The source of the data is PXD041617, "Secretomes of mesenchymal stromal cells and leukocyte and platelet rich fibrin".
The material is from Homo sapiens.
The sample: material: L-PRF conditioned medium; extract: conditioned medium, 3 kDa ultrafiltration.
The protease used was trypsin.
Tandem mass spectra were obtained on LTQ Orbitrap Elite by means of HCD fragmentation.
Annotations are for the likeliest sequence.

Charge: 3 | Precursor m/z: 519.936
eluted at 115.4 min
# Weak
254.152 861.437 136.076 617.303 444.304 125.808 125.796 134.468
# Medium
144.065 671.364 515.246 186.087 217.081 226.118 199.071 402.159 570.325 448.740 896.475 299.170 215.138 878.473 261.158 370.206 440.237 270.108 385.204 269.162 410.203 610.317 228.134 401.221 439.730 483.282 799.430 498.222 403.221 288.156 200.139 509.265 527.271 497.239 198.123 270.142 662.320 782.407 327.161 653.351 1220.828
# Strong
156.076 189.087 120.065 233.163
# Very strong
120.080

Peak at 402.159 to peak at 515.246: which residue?
For a gap of 113.087, the match is leucine or isoleucine (L/I), with residue mass 113.084.

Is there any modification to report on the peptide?
No modifications to list.

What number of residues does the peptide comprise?
The peptide has 14 residues.

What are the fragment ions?
120.080  imm F
156.076  y1
189.087  a2
233.163  LF-CO internal
671.364  y6
515.246  b5
186.087  AN internal
217.081  b2
226.118  PQ internal
199.071  b2-H2O
402.159  b4
570.325  y5
448.740  y8 2+
896.475  y8
299.170  ANL internal
215.138  LT internal
878.473  y8-H2O
261.158  LF internal
370.206  y3
440.237  y8-NH3 2+
270.108  b3-H2O
269.162  y2
228.134  NL internal
799.430  y7
498.222  b5-NH3
200.139  NL-CO internal
497.239  b5-H2O
198.123  PQ-CO internal
662.320  b6
782.407  y7-NH3
653.351  y6-H2O

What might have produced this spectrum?
DTANLFPQTSLTLH 99%

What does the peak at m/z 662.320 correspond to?
m/z 662.320 is assigned as b6, that is, the first 6 residues (DTANLF), charge 1+.

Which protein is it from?
Ceruloplasmin (CP, P00450), residues 673 to 686.

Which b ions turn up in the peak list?
b2, b4, b5 and b6.

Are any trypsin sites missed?
No missed cleavages.